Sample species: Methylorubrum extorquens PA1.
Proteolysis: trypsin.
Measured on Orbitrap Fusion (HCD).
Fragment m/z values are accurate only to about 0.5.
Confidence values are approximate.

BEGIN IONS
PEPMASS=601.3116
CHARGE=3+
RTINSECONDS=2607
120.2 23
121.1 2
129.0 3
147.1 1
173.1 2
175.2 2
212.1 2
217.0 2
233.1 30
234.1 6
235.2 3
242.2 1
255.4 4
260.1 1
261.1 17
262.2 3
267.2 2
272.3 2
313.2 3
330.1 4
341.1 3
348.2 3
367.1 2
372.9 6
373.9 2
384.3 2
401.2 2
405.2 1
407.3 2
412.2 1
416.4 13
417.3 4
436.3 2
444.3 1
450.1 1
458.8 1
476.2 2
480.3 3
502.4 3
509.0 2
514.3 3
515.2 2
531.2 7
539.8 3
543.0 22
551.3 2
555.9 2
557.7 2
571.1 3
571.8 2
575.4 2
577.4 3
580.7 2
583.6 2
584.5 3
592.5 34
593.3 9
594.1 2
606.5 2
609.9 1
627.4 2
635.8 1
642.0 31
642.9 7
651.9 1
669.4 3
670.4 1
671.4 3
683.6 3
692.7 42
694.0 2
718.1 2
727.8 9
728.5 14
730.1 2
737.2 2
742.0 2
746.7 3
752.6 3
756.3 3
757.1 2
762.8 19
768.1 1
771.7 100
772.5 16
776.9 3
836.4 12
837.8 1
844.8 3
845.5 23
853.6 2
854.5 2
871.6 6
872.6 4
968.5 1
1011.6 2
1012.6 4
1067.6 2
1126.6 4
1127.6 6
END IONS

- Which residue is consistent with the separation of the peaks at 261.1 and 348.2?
  Subtraction gives 87.1, which matches the residue mass of serine (S) (87.0).

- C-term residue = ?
  R (arginine).

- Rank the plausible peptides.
  LFSATVVGRPGADDGSPR
P(correct): 0.99

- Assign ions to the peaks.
  120.2	immonium F
175.2	y1+
233.1	a2+
261.1	b2+
348.2	b3+
401.2	b4-H2O+
416.4	y4+
417.3	y4+ iso1
436.3	y9++
502.4	b5-H2O+
531.2	y5+
543.0	y11++
592.5	y12++
642.0	y13++
692.7	y14++
694.0	b14++
727.8	y15++
762.8	y16-H2O++ or y16-NH3++
771.7	y16++
836.4	y17-H2O++ or y17-NH3++
871.6	y9+
872.6	y9+ iso1

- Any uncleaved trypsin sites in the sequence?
  Missed sites: 0.

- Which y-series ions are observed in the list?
  y1, y4, y5, y9, y11, y12, y13, y14, y15 and y16.

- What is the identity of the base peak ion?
  For m/z 771.7, the assignment is y16++: the last 16 residues (SATVVGRPGADDGSPR), charge 2+.

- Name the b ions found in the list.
  b2, b3 and b14.